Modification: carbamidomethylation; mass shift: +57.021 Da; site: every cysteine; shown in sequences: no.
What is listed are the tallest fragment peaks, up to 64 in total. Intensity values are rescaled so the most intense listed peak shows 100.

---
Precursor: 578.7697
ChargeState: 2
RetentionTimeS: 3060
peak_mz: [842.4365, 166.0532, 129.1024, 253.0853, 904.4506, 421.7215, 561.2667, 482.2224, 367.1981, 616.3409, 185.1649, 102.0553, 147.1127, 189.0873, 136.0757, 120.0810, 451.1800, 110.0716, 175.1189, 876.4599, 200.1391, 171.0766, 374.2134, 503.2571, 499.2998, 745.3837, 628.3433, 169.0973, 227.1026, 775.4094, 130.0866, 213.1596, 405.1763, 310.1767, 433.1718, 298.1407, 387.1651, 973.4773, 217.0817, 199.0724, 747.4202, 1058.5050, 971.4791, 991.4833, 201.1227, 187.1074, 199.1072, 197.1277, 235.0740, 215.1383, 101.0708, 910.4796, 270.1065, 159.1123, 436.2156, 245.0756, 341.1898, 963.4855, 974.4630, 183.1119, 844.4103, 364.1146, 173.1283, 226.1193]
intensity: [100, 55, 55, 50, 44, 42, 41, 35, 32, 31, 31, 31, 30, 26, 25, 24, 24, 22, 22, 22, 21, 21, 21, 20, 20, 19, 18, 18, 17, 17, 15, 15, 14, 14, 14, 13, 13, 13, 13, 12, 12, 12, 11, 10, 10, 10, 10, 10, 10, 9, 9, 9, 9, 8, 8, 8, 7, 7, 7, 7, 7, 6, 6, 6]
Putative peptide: KRVDEFESM[+15.9949]
Posterior probability: 0.99
Alternatives: nothing close
Molecular formula: C48H77N13O18S
Theoretical neutral mass: 1155.5230 Da
Matched intensity: 29%
Bond coverage: 5 of 8
From protein: FERM domain-containing protein (DPMN_055454, A0A9D4CQT9)
Measured neutral mass: 1155.525 Da
Order taken from the database: K1-D4
Explained peaks: 166.0532 -> y1 +M[+15.9949] | 253.0853 -> y2 +S | 499.2998 -> b4 | 628.3433 -> b5 +E | 775.4094 -> b6 +F | 904.4506 -> b7 +E | 991.4833 -> b8 +S | 189.0873 -> y2-CH4SO | 235.0740 -> y2-H2O | 364.1146 -> y3-H2O | 973.4773 -> b8-H2O | 974.4630 -> b8-NH3 | 747.4202 -> a6 | 876.4599 -> a7 | 963.4855 -> a8 | 102.0553 -> imm. E | 120.0810 -> imm. F

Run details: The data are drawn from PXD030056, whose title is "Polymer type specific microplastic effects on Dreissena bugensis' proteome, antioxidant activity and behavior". The origin of the sample is Dreissena rostriformis bugensis. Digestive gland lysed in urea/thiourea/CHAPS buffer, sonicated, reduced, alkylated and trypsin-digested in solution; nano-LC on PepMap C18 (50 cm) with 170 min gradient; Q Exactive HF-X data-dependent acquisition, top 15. Sample conditions: material: digestive gland. The digest was prepared with trypsin. Note that the instrument was Q Exactive HF-X.